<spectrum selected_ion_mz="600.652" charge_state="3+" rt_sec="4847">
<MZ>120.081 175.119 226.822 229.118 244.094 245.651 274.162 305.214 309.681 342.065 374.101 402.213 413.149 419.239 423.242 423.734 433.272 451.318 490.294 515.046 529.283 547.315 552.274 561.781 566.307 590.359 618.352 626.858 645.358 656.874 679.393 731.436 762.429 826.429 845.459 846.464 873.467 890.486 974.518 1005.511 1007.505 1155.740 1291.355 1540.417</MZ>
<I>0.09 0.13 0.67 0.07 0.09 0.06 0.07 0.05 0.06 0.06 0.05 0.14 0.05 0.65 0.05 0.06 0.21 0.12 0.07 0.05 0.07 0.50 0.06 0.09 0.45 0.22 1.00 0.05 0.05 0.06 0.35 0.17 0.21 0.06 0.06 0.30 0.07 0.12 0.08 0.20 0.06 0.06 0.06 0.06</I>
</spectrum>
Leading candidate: [+304.2071]-QGGALDQM[+15.9949]LFPFR 99%
Molecular formula: C75[13C]7H127N19[15N]2O22S
Calculated mass: 1798.9361 Da
Matched intensity: 72%
Protein match: Cell division inhibitor SULA (sulA, Q6ML18)
Species: Bdellovibrio bacteriovorus
Measured neutral mass: 1798.934 Da
Order not fixed by the main ion series: P11-F12
Assigned peaks:
| m/z | ion |
|---|---|
| 120.081 | imm(F) |
| 175.119 | y1 |
| 229.118 | int. LD |
| 244.094 | int. DQ |
| 305.214 | cleaved tag |
| 402.213 | y3-NH3 |
| 419.239 | y3 |
| 433.272 | b1 |
| 490.294 | b2 |
| 547.315 | b3 |
| 566.307 | y4 |
| 590.359 | a4 |
| 618.352 | b4 |
| 679.393 | y5 |
| 731.436 | b5 |
| 762.429 | y6-CH4SO |
| 826.429 | y6 |
| 846.464 | b6 |
| 890.486 | y7-CH4SO |
| 974.518 | b7 |
| 1005.511 | y8-CH4SO |

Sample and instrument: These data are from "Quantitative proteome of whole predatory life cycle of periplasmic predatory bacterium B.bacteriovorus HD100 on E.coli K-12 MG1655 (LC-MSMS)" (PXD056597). Species of origin: Bdellovibrio bacteriovorus HD100. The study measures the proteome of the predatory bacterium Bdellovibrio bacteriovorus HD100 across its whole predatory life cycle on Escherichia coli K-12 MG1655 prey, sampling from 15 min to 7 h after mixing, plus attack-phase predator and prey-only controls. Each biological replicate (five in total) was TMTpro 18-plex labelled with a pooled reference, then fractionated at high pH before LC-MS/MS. Recorded for this sample: strain: HD100 and K-12 MG1655; material: cell pellet; genotype: wild type; medium: Ca/HEPES buffer. Digestion was done with trypsin. The instrument used was Orbitrap Fusion Lumos.